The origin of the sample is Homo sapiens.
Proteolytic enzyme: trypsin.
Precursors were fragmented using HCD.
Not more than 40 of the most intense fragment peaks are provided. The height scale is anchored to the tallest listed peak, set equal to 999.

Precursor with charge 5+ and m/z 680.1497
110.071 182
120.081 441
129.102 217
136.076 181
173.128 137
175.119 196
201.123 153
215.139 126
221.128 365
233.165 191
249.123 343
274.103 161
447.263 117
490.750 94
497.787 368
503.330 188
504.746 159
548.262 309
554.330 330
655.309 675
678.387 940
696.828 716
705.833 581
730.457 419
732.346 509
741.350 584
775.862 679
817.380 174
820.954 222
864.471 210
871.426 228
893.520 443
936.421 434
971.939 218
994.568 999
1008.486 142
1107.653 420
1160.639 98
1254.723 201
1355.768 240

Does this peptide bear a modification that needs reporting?
No, none.

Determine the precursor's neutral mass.
Taking the proton mass 1.00728 off the m/z and then multiplying by 5 gives 3395.712 Da.

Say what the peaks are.
110.07: immonium H; 120.08: immonium F; 136.08: immonium Y; 173.13: internal VT-CO; 175.12: y1; 201.12: internal VT; 215.14: internal IT; 221.13: internal TF-CO; 249.12: internal TF; 274.10: internal SDA; 447.26: y7++; 497.79: y8++; 503.33: y4; 504.75: b8++; 548.26: b9++; 554.33: y9++; 655.31: b11++; 678.39: y11++; 696.83: b12-H2O++; 705.83: b12++; 730.46: y6; 732.35: b13-H2O++; 741.35: b13++; 775.86: b14-H2O++; 820.95: y14++; 864.47: y15++; 871.43: b7; 893.52: y7; 936.42: b17++; 971.94: b18++; 994.57: y8; 1008.49: b8; 1107.65: y9; 1254.72: y10; 1355.77: y11

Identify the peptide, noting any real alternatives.
SRQELEQHSVDTASTSDAVTFITYVQSLKR
Est. probability: 90%